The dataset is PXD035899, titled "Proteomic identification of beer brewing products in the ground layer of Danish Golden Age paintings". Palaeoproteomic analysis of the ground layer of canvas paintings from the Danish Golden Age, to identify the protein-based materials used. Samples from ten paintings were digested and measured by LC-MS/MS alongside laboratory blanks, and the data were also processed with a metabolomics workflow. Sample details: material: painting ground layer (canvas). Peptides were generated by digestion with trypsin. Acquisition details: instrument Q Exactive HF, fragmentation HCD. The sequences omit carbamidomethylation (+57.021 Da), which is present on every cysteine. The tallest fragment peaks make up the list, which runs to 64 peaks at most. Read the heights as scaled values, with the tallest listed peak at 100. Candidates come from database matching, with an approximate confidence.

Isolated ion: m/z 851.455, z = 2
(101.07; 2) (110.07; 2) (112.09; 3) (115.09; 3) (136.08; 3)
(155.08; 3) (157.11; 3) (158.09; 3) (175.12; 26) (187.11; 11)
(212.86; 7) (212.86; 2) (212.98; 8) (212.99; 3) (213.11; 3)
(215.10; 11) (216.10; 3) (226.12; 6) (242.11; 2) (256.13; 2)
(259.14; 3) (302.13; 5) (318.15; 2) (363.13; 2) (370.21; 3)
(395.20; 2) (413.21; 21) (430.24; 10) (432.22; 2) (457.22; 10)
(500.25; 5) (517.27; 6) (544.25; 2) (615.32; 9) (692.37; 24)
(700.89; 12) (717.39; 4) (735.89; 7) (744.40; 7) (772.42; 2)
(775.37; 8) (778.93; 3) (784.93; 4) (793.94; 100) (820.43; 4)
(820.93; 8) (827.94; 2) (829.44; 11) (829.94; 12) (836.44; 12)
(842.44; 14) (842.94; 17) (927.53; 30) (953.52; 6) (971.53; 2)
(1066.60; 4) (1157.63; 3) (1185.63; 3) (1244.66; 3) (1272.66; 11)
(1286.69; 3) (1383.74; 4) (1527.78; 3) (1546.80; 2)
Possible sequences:
1. DVSPGYRPITVSPGTR, 99%
Modifications: none | Chemical formula: C74H120N22O24 | Theoretical neutral mass: 1700.8846 Da | Bond coverage: 8 of 15 | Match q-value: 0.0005
Fragment assignments: 112.09: imm R-NH3, 136.08: imm Y, 155.08: int(PG), 157.11: y1-H2O, 158.09: y1-NH3, 175.12: y1, 187.11: a2, 215.10: b2, 242.11: int(SPG), 256.13: int(PGT), 259.14: y2-NH3, 302.13: b3, 318.15: int(PGY), 413.21: y4-NH3, 430.24: y4, 500.25: y5-NH3, 517.27: y5, 692.37: y13-NH3 2+, 700.89: y13 2+, 717.39: y7, 735.89: y14-NH3 2+, 744.40: y14 2+, 775.37: b7, 784.93: y15-H2O 2+, 793.94: y15 2+, 842.44: prec-H2O 2+, 842.94: prec-NH3 2+, 927.53: y9, 1066.60: y10-NH3, 1157.63: a11, 1185.63: b11, 1244.66: a12, 1272.66: b12, 1286.69: y12-NH3, 1383.74: y13-NH3, 1527.78: b15